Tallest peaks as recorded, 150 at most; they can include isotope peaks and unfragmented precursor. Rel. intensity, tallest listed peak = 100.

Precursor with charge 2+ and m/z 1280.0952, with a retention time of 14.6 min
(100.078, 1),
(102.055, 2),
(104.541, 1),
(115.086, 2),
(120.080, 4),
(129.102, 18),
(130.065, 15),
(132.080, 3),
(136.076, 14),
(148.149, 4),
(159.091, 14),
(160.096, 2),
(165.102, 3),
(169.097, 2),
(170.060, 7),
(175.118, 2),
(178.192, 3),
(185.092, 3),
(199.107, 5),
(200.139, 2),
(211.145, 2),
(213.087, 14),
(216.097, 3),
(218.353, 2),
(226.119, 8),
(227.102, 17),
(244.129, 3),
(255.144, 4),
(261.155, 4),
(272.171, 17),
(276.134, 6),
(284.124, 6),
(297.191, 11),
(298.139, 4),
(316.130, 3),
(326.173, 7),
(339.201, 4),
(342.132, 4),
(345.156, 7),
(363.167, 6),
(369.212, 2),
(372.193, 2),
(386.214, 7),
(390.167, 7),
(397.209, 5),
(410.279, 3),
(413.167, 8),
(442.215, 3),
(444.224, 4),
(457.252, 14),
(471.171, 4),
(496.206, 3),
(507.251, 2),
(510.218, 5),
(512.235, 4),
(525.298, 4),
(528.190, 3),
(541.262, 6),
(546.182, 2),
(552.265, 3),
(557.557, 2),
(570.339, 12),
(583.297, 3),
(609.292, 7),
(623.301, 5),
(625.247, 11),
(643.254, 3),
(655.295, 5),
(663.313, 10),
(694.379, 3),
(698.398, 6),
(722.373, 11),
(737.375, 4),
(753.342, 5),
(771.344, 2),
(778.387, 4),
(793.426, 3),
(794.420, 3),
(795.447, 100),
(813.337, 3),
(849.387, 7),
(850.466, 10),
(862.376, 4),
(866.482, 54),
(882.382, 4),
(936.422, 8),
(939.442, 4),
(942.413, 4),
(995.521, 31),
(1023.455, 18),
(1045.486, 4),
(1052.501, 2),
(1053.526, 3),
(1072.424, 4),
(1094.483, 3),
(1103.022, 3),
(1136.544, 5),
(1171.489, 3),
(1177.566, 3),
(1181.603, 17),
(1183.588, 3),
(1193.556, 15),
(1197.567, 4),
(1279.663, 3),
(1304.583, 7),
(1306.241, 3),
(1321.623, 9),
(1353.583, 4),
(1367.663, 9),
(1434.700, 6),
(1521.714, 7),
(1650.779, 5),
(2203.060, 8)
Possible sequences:
#1 FQSVTNTMESIQGLSSWC[+57.0215]IENK (prob. 99%)
Molecular formula: C109H171N29O38S2 | Theoretical neutral mass: 2558.1781 Da | Order taken from the database: F1-Q2, V4-M8, C18-E20, N21-K22
Peaks accounted for: 1023.455 y8, 129.102 y1-H2O, 1193.556 y10, 159.091 W immonium, 663.313 y5, 1321.623 y11, 936.422 y7, 1521.714 y13, 345.156 b3-H2O, 1304.583 y11-NH3, 849.387 y6, 1434.700 y12, 276.134 b2, 363.167 b3, 1136.544 y9, 1650.779 y14, 444.224 b4-H2O, 120.080 F immonium, 261.155 y2, 1197.567 y21-H2O^2, 244.129 y2-NH3, 372.193 y3-H2O, 102.055 E immonium, 160.096 W immonium+i

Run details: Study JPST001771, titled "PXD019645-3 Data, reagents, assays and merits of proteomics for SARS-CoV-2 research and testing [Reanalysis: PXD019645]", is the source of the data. Conditions of this sample: material: cells. The peptides come from proteins digested with trypsin. The instrument in this experiment was Orbitrap Fusion Lumos.